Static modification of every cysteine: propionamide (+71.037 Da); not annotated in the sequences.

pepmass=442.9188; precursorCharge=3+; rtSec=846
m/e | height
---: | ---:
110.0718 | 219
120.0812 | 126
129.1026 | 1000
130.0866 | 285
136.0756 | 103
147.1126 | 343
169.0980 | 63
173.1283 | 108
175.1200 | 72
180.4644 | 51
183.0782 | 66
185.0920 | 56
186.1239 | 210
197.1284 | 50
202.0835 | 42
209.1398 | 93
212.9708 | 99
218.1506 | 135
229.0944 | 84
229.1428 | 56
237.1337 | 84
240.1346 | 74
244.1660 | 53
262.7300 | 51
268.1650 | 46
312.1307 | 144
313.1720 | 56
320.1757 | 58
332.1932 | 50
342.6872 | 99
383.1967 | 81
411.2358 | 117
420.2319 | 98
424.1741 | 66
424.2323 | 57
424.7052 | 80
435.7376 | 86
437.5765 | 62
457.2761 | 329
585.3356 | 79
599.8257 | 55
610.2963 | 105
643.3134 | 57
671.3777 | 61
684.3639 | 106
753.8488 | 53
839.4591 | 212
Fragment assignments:
129.1026 y1-H2O+
130.0866 y1-NH3+
147.1126 y1+
218.1506 y2+
229.1428 y5++
240.1346 internal PAA
268.1650 internal PAV
320.1757 b7-NH3++
411.2358 y9-H2O++
420.2319 y9++
435.7376 b9++
457.2761 y5+
585.3356 b6+
599.8257 y13++
671.3777 y7+
839.4591 y9+
Best candidate: KSSGKPAVDPAAAK
Certainty: 99%
Elemental formula: C57H99N17O19
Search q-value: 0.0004
Observed mass: 1325.735 Da

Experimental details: The sample under study is from Bos taurus. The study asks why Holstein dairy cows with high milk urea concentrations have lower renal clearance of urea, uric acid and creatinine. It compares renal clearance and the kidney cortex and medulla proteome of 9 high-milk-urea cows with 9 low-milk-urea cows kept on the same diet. The peptides come from proteins digested with trypsin. Mass spectrometer used: Q Exactive HF.